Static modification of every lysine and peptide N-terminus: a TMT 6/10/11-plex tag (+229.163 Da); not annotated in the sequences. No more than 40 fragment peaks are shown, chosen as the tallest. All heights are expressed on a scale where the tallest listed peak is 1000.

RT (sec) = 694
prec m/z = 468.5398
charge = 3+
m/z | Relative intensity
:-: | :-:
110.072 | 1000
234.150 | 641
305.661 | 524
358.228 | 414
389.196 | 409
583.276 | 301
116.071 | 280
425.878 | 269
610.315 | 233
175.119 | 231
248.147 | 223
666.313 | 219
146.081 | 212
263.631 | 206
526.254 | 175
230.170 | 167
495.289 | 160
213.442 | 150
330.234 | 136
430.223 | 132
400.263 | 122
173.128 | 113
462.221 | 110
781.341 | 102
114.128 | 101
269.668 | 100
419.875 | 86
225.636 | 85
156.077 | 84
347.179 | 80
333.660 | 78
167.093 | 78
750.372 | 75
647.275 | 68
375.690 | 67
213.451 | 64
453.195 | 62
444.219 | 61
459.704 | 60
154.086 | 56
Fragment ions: 175.12: y1 +R | 453.20: y3 +M(+15.99)M | 647.28: y5 +GH | 358.23: b1 +Q | 495.29: b2 +H | 248.15: b2++ | 610.32: b3 +D | 305.66: b3++ | 389.20: y3-CH4SO | 526.25: y4-CH4SO | 583.28: y5-CH4SO | 750.37: b5-CH4SO | 330.23: a1 | 110.07: imm H | 230.17: whole tag
Matches:
- QHDM(+15.99)GHM(+15.99)MR (0.50)
- QHDM(+15.99)GHMM(+15.99)R (0.50)
Same sequence; the site is what is uncertain.
Taxon: Equus caballus; Measured neutral mass: 1402.598 Da

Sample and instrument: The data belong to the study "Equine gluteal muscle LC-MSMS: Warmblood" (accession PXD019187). Derived from Equus caballus. The sample: strain: Warmblood; material: gluteus medius muscle; mixed groups: myofibrillar myopathy and control horses in one TMT10 set; extract: RIPA buffer protein extract, tryptic peptides. Proteolysis: trypsin. Spectra were acquired on Q Exactive HF.